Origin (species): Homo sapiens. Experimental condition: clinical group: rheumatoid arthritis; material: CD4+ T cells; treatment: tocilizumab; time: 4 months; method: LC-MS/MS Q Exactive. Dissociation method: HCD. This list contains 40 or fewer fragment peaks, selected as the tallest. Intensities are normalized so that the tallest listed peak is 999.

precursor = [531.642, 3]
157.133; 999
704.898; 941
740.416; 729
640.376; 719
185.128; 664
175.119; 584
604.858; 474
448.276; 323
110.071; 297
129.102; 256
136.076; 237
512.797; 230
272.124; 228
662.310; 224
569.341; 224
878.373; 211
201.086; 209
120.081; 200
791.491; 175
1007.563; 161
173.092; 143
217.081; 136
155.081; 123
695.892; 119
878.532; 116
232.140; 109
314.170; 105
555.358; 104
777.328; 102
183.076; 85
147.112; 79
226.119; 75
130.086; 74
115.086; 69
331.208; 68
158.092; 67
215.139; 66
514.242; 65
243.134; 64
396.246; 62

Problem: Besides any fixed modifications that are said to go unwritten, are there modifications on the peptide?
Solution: No, none to report.

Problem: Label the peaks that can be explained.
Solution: a2 (157.133), y1-NH3 (158.092), int. AE-CO (173.092), y1 (175.119), int. AE-H2O (183.076), b2 (185.128), int. AE (201.086), int. LE-CO (215.139), int. ES (217.081), int. LE (243.134), int. AEA (272.124), b3 (314.170), y7-NH3^2 (396.246), y8^2 (448.276), y9^2 (512.797), y5 (555.358), y11^2 (604.858), y12^2 (640.376), y13-H2O^2 (695.892), y13^2 (704.898), y14^2 (740.416), y7-NH3 (791.491), y9-NH3 (1007.563)

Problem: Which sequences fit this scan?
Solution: LAEAALESPRPALVR
Est. probability: 99%

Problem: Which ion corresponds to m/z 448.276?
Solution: At m/z 448.276 the ion is y8^2, which denotes the last 8 residues (SPRPALVR), charge 2+.

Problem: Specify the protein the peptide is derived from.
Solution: Na(+)/H(+) exchange regulatory cofactor NHE-RF1 (NHERF1, O14745), residues 273 to 287.

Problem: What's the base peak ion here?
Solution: m/z 157.133: a2, the first 2 residues (LA), charge 1+, minus CO.